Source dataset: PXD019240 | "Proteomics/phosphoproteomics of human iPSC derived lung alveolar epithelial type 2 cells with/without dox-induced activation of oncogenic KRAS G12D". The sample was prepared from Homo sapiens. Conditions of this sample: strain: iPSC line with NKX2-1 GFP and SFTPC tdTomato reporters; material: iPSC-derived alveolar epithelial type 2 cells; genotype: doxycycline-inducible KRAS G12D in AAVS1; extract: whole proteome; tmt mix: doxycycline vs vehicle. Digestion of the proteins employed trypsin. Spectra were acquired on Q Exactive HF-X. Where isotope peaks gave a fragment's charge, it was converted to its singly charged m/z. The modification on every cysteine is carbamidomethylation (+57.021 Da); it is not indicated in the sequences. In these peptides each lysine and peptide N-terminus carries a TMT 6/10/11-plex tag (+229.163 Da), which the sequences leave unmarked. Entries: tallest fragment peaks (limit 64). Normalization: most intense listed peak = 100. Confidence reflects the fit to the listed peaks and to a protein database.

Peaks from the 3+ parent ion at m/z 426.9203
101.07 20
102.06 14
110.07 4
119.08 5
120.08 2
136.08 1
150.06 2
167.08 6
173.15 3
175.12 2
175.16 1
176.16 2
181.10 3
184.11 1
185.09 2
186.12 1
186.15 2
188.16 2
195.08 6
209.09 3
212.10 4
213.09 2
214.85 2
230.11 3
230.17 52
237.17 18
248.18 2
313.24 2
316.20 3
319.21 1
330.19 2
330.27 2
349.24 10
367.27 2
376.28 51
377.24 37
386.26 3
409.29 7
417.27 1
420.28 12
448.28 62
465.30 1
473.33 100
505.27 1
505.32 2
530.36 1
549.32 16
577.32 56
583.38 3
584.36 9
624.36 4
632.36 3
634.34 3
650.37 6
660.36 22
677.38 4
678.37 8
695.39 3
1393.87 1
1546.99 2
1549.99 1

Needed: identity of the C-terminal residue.
That is lysine (K).

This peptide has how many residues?
Peptide length = 7 residues.

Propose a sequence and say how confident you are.
FAETQPK, 99%

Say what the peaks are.
ion	m/z
y2	473.33
b2	448.28
b3	577.32
tag ion	230.17
y1	376.28
b1	377.24
b4-H2O	660.36
imm(Q)	101.07
y2++	237.17
a3	549.32
imm(E)	102.06
a2	420.28
a1	349.24
y3-NH3	584.36
b4	678.37
a4	650.37
int TQ-H2O	212.10
y3-H2O	583.38
int TQ	230.11
imm(F)	120.08